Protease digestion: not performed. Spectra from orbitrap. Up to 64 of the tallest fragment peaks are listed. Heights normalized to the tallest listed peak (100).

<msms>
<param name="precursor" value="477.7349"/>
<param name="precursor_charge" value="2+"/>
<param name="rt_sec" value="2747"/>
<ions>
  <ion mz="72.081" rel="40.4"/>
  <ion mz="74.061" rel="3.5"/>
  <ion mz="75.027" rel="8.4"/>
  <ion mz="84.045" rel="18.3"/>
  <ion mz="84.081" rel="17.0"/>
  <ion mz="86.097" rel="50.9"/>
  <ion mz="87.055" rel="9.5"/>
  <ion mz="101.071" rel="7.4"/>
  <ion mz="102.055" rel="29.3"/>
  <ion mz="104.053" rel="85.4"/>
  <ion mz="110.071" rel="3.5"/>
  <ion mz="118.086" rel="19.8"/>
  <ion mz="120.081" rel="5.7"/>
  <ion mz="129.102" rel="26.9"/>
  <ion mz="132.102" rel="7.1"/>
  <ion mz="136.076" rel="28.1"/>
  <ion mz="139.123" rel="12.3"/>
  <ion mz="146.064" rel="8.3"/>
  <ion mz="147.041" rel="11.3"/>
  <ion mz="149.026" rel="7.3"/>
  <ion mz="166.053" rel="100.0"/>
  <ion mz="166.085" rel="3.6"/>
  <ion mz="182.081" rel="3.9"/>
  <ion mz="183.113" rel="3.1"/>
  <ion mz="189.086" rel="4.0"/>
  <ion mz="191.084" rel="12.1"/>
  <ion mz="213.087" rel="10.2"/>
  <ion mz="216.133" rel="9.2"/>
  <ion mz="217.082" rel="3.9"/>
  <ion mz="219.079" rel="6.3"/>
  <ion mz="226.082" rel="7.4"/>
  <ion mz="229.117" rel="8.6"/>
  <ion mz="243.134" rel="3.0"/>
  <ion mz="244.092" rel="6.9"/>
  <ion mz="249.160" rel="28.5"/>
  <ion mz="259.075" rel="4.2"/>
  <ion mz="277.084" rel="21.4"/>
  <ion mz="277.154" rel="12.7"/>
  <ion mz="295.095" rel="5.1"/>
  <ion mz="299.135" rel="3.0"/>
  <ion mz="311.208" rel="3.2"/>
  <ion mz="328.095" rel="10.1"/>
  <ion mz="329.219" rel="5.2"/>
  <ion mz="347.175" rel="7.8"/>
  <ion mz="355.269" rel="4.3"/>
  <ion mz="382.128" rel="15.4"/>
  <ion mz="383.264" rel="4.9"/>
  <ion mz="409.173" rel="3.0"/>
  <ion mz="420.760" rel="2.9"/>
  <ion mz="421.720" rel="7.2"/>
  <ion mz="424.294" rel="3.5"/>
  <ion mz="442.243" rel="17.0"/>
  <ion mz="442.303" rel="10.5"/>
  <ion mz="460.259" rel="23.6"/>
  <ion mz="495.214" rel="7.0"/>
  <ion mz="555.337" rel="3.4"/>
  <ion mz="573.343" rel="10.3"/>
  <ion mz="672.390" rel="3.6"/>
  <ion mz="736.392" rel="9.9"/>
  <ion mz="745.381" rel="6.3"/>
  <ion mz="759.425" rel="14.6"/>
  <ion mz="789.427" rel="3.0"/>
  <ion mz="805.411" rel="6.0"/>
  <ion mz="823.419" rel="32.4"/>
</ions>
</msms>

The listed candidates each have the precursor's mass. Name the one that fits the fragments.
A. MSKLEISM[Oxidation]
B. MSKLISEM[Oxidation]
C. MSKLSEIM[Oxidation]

Option B, MSKLISEM[Oxidation]. Per candidate, the matched b and y ions number 8 for A, 10 for B and 8 for C.

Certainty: very high
Ion assignments: 84.045: Imm-E-H2O, 84.081: Imm-K-NH3, 86.097: Imm-L/I, 102.055: Imm-E, 104.053: Imm-M, 166.053: y(1), 189.086: int SE-CO, 191.084: a(2), 216.133: int SK, 217.082: int SE, 219.079: b(2), 277.084: y(2)-H2O, 295.095: y(2), 311.208: int SKL-H2O, 329.219: int SKL, 347.175: b(3), 355.269: int KLI, 382.128: y(3), 442.243: b(4)-H2O, 442.303: int SKLI, 460.259: b(4), 495.214: y(4), 555.337: b(5)-H2O, 573.343: b(5), 672.390: y(6)-CH4SO, 736.392: y(6), 759.425: y(7)-CH4SO, 805.411: y(7)-H2O, 823.419: y(7)